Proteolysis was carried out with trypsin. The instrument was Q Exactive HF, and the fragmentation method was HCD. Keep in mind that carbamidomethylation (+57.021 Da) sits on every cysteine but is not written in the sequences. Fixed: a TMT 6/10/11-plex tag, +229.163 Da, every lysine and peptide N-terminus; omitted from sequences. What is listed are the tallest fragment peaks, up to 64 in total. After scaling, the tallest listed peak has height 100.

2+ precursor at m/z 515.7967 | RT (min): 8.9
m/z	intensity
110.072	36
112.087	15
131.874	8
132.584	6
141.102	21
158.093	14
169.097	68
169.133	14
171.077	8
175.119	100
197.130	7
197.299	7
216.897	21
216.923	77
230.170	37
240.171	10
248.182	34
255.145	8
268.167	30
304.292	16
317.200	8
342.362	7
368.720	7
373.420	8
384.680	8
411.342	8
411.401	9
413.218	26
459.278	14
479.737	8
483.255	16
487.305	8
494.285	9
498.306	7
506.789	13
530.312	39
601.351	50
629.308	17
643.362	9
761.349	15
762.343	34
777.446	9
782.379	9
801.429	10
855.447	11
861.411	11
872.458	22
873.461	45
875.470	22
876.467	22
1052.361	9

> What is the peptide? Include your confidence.
SAAAAPGTR - very high, 99%

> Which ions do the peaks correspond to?
112.087  imm(R-NH3)
158.093  y1-NH3
175.119  y1
230.170  intact tag
317.200  b1
413.218  y4-NH3
459.278  b3
506.789  prec-H2O²⁺
530.312  b4
601.351  b5
643.362  y7

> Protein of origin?
Heterogeneous nuclear ribonucleoprotein D-like (Hnrnpdl, A0A0G2KAZ7), residues 98 to 106.

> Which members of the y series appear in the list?
y1 and y7.

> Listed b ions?
b1, b3, b4 and b5.